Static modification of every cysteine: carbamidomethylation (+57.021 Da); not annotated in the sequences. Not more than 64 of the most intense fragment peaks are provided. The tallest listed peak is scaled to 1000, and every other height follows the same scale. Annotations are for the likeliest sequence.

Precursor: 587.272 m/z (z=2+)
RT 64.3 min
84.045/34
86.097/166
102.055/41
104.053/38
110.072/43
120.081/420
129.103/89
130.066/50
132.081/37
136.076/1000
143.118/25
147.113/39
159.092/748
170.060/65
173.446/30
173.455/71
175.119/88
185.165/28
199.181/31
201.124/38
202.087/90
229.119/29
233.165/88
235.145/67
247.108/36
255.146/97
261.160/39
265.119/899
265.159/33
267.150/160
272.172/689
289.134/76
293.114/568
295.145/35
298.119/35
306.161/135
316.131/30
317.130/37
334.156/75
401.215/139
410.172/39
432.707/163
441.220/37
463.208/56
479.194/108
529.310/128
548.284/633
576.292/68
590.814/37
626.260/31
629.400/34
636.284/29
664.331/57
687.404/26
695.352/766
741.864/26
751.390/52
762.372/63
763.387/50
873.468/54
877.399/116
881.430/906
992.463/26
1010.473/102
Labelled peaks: 175.12 [y1 +R], 272.17 [y2 +P], 401.22 [y3 +E], 548.28 [y4 +F], 695.35 [y5 +F], 881.43 [y6 +W], 441.22 [y6++], 1010.47 [y7 +E], 293.11 [b2 +YE], 479.19 [b3 +W], 626.26 [b4 +F], 255.15 [y2-NH3], 432.71 [y6-NH3++], 992.46 [y7-H2O], 265.12 [a2], 267.15 [internal FF-CO], 295.15 [internal FF], 298.12 [internal EW-H2O], 306.16 [internal WF-CO], 316.13 [internal EW], 334.16 [internal WF], 84.05 [E-H2O immonium], 102.06 [E immonium], 120.08 [F immonium], 136.08 [Y immonium], 159.09 [W immonium]
Sequence: YEWFFEPR 0.99
Molecular formula: C59H72N12O14 | Calculated monoisotopic mass: 1172.5291 Da | Explained intensity: 79% | Backbone bonds with an ion: 7 of 7 | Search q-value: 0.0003 | Observed mass: 1172.529 Da | Order taken from the database: none

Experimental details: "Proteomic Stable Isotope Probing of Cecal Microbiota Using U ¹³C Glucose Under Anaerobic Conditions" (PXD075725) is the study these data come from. Conditions of this sample: organism: mouse cecal microbiota; treatment: 100% U-13C glucose labelling; medium: deoxygenated M9 medium with 0.3 g/L sodium thioglycolate; setting: anaerobic incubation. The digestion used trypsin. Instrument: Orbitrap Fusion Lumos (fragmentation by HCD).